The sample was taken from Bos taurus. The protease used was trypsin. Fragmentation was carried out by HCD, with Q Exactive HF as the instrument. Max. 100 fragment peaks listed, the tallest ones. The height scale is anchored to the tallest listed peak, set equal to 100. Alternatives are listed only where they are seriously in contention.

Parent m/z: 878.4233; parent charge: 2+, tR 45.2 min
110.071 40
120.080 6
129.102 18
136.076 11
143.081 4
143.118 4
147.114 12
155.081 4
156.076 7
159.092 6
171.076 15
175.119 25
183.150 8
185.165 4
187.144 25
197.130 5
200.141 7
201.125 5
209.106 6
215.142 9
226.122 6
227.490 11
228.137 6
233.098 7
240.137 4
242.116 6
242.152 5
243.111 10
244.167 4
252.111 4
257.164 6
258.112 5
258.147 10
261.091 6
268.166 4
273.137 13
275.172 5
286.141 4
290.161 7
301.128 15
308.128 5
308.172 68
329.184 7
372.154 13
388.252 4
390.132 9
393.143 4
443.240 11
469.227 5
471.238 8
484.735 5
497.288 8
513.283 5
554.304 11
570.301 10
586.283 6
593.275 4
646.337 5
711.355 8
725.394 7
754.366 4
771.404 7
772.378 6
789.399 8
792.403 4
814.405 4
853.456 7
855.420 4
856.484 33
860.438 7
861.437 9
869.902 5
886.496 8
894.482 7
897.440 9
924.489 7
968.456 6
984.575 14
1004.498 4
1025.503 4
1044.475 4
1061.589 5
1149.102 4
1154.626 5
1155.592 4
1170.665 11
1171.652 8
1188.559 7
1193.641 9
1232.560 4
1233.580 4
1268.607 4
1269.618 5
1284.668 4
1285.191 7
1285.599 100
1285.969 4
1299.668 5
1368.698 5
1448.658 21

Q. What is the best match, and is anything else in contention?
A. VAHYPYQWYLMER (prob. 99%)

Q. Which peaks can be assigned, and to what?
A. imm H = 110.071, imm Y = 136.076, a2 = 143.118, imm W = 159.092, y1 = 175.119, b3-H2O = 290.161, b3 = 308.172, a4 = 443.240, b4 = 471.238, y5 = 711.355, prec-NH3²⁺ = 869.902, y6 = 897.440, y7 = 1025.503, y8 = 1188.559, y9-NH3 = 1268.607, y9-NH3 13C = 1269.618, y9 = 1285.599, y10 = 1448.658